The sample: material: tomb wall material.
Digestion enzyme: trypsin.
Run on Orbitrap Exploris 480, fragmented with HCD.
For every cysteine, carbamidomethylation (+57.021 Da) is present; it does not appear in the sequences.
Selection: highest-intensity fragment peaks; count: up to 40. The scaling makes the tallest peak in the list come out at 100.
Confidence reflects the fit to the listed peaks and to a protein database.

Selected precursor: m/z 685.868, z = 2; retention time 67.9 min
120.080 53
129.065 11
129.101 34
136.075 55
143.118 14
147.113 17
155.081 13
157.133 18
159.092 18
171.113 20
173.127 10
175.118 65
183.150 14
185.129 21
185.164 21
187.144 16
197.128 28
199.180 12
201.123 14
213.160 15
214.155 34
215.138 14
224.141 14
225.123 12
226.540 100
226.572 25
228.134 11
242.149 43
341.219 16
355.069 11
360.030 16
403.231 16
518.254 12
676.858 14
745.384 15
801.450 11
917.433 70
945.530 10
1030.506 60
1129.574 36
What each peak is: 917.433 is y8, 175.118 is y1, 1030.506 is y9, 242.149 is b2, 1129.574 is y10, 214.155 is a2, 185.164 is internal LV-CO, 171.113 is internal LG, 341.219 is b3, 403.231 is y3, 745.384 is y6, 213.160 is internal LV, 143.118 is internal LG-CO, 224.141 is b2-H2O, 676.858 is parent-H2O²⁺, 225.123 is b2-NH3, 518.254 is y4, 228.134 is internal NL
Proposed sequence: QLVLGDNLDLDR
P(correct): 0.99
Theoretical neutral mass: 1369.7201 Da | Explained intensity: 48% | Bond coverage: 7 of 11